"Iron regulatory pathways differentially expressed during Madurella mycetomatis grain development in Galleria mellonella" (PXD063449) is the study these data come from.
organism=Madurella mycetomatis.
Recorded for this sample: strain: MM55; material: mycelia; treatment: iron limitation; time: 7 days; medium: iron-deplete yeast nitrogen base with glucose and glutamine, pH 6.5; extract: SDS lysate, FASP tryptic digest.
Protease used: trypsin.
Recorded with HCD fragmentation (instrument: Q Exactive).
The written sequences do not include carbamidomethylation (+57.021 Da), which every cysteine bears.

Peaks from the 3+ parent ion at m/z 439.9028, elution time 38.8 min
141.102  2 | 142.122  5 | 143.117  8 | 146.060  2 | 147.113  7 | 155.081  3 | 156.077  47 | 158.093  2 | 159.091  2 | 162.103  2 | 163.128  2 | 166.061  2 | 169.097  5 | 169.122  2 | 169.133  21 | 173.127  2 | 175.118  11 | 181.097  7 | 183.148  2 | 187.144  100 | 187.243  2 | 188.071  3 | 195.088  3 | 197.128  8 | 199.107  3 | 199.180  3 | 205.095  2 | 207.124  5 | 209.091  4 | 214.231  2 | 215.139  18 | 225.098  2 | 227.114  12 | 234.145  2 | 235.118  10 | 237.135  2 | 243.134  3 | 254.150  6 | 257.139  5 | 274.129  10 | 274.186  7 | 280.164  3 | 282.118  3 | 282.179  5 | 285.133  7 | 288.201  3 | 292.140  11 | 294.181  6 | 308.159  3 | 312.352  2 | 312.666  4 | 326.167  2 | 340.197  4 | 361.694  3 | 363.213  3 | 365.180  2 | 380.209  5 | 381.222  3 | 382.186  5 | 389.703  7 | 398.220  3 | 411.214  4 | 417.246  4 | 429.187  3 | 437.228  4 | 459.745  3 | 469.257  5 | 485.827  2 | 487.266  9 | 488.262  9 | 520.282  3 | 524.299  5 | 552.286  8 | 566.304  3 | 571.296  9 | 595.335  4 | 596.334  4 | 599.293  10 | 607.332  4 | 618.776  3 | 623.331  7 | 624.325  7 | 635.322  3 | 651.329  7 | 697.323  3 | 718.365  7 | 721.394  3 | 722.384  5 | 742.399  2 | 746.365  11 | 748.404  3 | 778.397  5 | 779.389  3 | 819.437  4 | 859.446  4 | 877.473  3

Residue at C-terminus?
H, that is, histidine.

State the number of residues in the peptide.
12 amino acid residues.

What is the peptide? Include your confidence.
TLEPVGPHFLAH [99%]

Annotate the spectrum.
y1 = 156.077, a2 = 187.144, b2-H2O = 197.128, b2 = 215.139, y2 = 227.114, internal PVG = 254.150, internal GPH = 292.140, y5++ = 312.666, b3-H2O = 326.167, y3 = 340.197, internal PHF = 382.186, y7++ = 389.703, internal HFL = 398.220, y4-H2O = 469.257, y4 = 487.266, internal PVGPH = 488.262, y10++ = 552.286, internal PHFLA = 566.304, y5 = 624.325, y7 = 778.397, y8 = 877.473

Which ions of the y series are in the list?
y1, y2, y3, y4, y5, y7, y8 and y10.

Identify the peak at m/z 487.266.
The peak at m/z 487.266 comes from y4, that is, the last 4 residues (FLAH), charge 1+.

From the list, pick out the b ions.
b2.

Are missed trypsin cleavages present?
Zero missed sites.